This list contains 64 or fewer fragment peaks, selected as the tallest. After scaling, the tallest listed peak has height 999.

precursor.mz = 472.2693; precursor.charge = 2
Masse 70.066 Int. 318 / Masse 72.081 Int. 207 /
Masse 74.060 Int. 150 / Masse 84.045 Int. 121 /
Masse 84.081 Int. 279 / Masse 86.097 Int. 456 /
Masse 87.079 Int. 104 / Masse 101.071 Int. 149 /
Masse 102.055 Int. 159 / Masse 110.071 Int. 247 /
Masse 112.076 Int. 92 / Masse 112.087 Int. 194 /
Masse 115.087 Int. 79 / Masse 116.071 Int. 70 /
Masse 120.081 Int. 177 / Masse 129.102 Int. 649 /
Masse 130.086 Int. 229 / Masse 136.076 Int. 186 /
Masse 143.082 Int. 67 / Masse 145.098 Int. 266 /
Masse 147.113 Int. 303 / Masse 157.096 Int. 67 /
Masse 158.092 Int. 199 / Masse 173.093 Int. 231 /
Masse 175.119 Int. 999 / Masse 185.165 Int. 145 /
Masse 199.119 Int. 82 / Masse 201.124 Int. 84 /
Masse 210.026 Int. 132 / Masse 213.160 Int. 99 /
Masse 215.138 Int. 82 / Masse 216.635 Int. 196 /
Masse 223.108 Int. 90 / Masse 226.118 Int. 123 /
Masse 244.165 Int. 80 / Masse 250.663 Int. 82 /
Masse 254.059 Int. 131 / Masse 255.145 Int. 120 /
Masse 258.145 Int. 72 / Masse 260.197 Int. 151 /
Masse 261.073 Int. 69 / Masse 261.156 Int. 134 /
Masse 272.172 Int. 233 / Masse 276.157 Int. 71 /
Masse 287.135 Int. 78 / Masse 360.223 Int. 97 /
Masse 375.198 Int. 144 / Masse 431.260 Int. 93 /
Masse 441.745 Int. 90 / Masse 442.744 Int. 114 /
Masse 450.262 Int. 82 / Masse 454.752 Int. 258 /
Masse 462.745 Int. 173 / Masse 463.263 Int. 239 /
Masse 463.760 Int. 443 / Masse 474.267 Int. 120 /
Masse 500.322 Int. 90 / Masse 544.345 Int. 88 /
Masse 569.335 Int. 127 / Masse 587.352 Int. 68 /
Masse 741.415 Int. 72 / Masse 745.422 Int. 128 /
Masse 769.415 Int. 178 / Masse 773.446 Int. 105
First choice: [+42.0106]-RGTLVAER (confidence 85%); alternatively anything else (confidence 15%)
Theoretical neutral mass: 942.5247 Da; Mass error: -0.7 ppm; Intensity explained: 37%; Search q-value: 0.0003; From protein: Coronin-1B (Coro1b, Q9WUM3); Position in protein: 207-214; Species: Mus musculus; Order not fixed by the main ion series: G2-T3, A6-E7
Explained peaks:
Masse 70.066 Int. 318 [?] / Masse 72.081 Int. 207 [immonium V] /
Masse 74.060 Int. 150 [immonium T] / Masse 84.045 Int. 121 [immonium E-H2O] /
Masse 84.081 Int. 279 [?] / Masse 86.097 Int. 456 [immonium L/I] /
Masse 87.079 Int. 104 [?] / Masse 101.071 Int. 149 [?] /
Masse 102.055 Int. 159 [immonium E] / Masse 110.071 Int. 247 [?] /
Masse 112.076 Int. 92 [?] / Masse 112.087 Int. 194 [immonium R-NH3] /
Masse 115.087 Int. 79 [?] / Masse 116.071 Int. 70 [?] /
Masse 120.081 Int. 177 [?] / Masse 129.102 Int. 649 [?] /
Masse 130.086 Int. 229 [?] / Masse 136.076 Int. 186 [?] /
Masse 143.082 Int. 67 [?] / Masse 145.098 Int. 266 [?] /
Masse 147.113 Int. 303 [?] / Masse 157.096 Int. 67 [?] /
Masse 158.092 Int. 199 [y1-NH3] / Masse 173.093 Int. 231 [?] /
Masse 175.119 Int. 999 [y1] / Masse 185.165 Int. 145 [?] /
Masse 199.119 Int. 82 [b1] / Masse 201.124 Int. 84 [?] /
Masse 210.026 Int. 132 [?] / Masse 213.160 Int. 99 [?] /
Masse 215.138 Int. 82 [?] / Masse 216.635 Int. 196 [?] /
Masse 223.108 Int. 90 [?] / Masse 226.118 Int. 123 [?] /
Masse 244.165 Int. 80 [?] / Masse 250.663 Int. 82 [?] /
Masse 254.059 Int. 131 [?] / Masse 255.145 Int. 120 [?] /
Masse 258.145 Int. 72 [?] / Masse 260.197 Int. 151 [?] /
Masse 261.073 Int. 69 [?] / Masse 261.156 Int. 134 [?] /
Masse 272.172 Int. 233 [?] / Masse 276.157 Int. 71 [?] /
Masse 287.135 Int. 78 [y2-NH3] / Masse 360.223 Int. 97 [?] /
Masse 375.198 Int. 144 [y3] / Masse 431.260 Int. 93 [?] /
Masse 441.745 Int. 90 [?] / Masse 442.744 Int. 114 [?] /
Masse 450.262 Int. 82 [?] / Masse 454.752 Int. 258 [?] /
Masse 462.745 Int. 173 [?] / Masse 463.263 Int. 239 [parent-H2O²⁺] /
Masse 463.760 Int. 443 [parent-NH3²⁺] / Masse 474.267 Int. 120 [y4] /
Masse 500.322 Int. 90 [?] / Masse 544.345 Int. 88 [?] /
Masse 569.335 Int. 127 [b5] / Masse 587.352 Int. 68 [y5] /
Masse 741.415 Int. 72 [?] / Masse 745.422 Int. 128 [y7] /
Masse 769.415 Int. 178 [b7] / Masse 773.446 Int. 105 [?]

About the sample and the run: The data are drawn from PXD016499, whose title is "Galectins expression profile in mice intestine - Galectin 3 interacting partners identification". Material from Mus musculus was analysed. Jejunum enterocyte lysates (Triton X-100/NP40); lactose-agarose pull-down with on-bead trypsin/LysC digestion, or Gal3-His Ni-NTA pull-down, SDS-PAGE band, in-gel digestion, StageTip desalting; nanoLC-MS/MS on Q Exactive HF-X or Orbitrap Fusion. Recorded for this sample: strain: C57BL/6; material: jejunum enterocytes. Digestion was done with trypsin. How were the ions fragmented? By HCD.